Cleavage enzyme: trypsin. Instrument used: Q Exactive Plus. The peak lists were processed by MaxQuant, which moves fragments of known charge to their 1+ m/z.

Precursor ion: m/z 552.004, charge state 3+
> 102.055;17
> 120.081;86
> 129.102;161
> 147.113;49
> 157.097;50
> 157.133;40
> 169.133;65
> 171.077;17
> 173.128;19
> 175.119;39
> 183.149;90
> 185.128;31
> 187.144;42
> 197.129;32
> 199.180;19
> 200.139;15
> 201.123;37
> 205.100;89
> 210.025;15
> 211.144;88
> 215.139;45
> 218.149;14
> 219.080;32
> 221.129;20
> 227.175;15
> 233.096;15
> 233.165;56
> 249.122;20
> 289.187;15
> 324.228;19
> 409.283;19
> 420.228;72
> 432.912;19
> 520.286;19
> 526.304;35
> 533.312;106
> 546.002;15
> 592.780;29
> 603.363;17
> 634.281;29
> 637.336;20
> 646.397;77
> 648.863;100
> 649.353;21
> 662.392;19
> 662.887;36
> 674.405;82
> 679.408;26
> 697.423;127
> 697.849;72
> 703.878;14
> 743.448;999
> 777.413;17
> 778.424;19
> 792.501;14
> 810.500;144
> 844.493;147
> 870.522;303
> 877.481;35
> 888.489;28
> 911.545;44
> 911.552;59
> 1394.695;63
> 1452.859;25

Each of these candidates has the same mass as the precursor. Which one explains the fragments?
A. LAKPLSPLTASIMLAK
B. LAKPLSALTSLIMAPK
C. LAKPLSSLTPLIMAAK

Candidate C.

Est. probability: 99%
Fragment annotation: {"743.448": "y7", "129.102": "y1-H2O", "844.493": "y8", "810.500": "b8", "697.423": "b7", "533.312": "y5", "183.149": "internal-PL-CO", "211.144": "internal-PL", "674.405": "b13-H2O^2", "646.397": "y6", "420.228": "y4", "911.552": "b9", "147.113": "y1", "215.139": "internal-LT", "187.144": "internal-LT-CO", "157.133": "a2", "201.123": "y2-NH3", "662.887": "y13-NH3^2", "526.304": "internal-PLIMA", "197.129": "b4-NH3^2", "185.128": "b2", "679.408": "b7-H2O", "1452.859": "y14-NH3", "199.180": "internal-LI-CO", "324.228": "internal-PLI", "662.392": "y13-H2O^2", "227.175": "internal-LI", "546.002": "p-H2O^3", "200.139": "y2-H2O", "289.187": "y3", "218.149": "y2", "792.501": "b8-H2O"}